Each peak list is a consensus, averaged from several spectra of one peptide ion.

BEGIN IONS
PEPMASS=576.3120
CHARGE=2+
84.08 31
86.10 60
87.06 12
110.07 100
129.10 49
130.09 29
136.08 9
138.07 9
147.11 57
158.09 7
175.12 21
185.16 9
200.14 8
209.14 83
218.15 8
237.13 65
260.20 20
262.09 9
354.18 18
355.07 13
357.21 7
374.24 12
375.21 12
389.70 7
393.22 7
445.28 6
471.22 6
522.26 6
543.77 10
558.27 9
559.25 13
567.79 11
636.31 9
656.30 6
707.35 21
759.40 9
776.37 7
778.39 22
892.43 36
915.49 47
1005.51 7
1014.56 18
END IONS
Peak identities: immonium K-17 84.08, immonium L/I 86.10, immonium N 87.06, immonium H 110.07, y1-18 129.10, y1-17 130.09, y1 147.11, a2 209.14, b2 237.13, y2 260.20, b6^2 354.18, y3-17 357.21, y3 374.24, b3-18 375.21, b7^2 389.70, b3 393.22, y4 445.28, internal K[+27.9949]ENA 471.22, b4 522.26, b5 636.31, b6 707.35, y7 759.40, b7 778.39, b8 892.43, y8 915.49, b9 1005.51, y9 1014.56
Rank 1: HVK[+27.9949]ENAANIK
Est. probability: 0.99
Formula: C49H82N16O16 | Monoisotopic mass: 1150.6095 Da | Explained intensity: 84% | Bond coverage: 9 of 9

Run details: The analysed material came from Escherichia coli. Fragmented by HCD.